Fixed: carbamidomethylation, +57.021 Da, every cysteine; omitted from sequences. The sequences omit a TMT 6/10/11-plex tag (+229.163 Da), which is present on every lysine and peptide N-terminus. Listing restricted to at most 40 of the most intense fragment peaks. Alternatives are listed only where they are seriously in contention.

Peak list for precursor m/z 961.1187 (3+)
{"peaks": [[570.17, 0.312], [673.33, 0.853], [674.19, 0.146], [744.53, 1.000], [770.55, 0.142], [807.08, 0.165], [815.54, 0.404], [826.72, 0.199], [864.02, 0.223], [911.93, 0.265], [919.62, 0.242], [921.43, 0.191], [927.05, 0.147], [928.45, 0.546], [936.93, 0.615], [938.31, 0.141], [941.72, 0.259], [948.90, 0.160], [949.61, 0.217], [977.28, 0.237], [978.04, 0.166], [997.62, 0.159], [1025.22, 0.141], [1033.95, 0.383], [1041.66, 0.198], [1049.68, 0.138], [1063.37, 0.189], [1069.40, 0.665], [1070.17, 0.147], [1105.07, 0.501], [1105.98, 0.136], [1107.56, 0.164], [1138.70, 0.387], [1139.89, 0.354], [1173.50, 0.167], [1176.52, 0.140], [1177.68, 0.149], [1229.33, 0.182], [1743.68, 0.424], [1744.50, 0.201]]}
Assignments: y7 673.33 | y8 744.53 | y9 815.54 | y11 1041.66 | y12 1138.70 | y12^2+ 570.17 | b7 997.62 | b13 1743.68 | b16^2+ 1033.95 | b17^2+ 1069.40 | b18^2+ 1105.07 | b8-H2O 1107.56 | b12-H2O^2+ 807.08 | b14-H2O^2+ 911.93 | b16-H2O^2+ 1025.22 | b15^2+ or y19-H3PO4^2+ 977.28 | y7 isotope 674.19 | y12 isotope 1139.89 | b13 isotope 1744.50
Sequence: AIQAGCS[+79.9663]QDDDCLPLLAAPASVSGR - probable, 90%
Molecular formula: C113[13C]4H195N33[15N]O44PS2; Precursor error: -0.3 ppm; Explained intensity: 61%; Bonds covered: 6 of 24; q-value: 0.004; Protein match: Disks large-associated protein 3 (Dlgap3, Q6PFD5); Stretches of unproven order: A1-S7, Q8-L13, P19-R25

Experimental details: Biological source: Mus musculus. The sample: material: striatum; treatment: L-DOPA; extract: phosphopeptide enrichment (Fe-NTA). The enzyme used for digestion was trypsin. Instrument: Orbitrap Fusion, CID. The fragment scans are low resolution (about ±0.5 m/z).